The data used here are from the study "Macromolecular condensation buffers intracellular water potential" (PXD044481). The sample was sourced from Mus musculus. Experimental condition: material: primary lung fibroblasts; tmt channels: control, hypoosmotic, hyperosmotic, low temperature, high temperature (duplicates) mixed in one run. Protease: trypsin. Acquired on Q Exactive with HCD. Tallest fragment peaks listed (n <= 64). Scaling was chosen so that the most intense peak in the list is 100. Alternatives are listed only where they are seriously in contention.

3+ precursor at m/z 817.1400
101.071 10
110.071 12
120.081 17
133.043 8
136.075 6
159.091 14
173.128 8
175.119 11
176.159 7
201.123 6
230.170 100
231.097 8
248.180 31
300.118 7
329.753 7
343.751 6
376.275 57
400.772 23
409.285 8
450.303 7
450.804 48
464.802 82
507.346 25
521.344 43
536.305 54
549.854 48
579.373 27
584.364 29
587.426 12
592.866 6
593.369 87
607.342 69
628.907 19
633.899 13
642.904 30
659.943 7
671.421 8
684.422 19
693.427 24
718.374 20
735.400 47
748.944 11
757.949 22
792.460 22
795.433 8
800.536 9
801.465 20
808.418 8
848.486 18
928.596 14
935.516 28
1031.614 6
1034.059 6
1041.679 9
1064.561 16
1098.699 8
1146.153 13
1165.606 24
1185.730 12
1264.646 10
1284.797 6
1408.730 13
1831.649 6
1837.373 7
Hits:
#1 (tmt)-K(tmt)VNQIGSVTESLQAC(cam)K(tmt) 0.75
#2 (tmt)-K(tmt)VNQIGSVTESIQAC(cam)K(tmt) 0.20
Precursor neutral mass: 2448.398 Da
What each peak is, assuming the first:
Q immonium	101.071
C(cam) immonium	133.043
int VT-CO	173.128
int VT	201.123
cleaved tag	230.170
int TE	231.097
b2 2+	343.751
y1	376.275
b3 2+	400.772
b4 2+	464.802
b5 2+	521.344
y2	536.305
b6 2+	549.854
b7-H2O 2+	584.364
b1	587.426
b7 2+	593.369
y3	607.342
b8-H2O 2+	633.899
b8 2+	642.904
b9-H2O 2+	684.422
b9 2+	693.427
y4-NH3	718.374
y4	735.400
b10-H2O 2+	748.944
b10 2+	757.949
b11-H2O 2+	792.460
b3	800.536
b11 2+	801.465
y5	848.486
b4	928.596
y6	935.516
b5	1041.679
y7	1064.561
b6	1098.699
y8	1165.606
b7	1185.730
b8	1284.797
y11	1408.730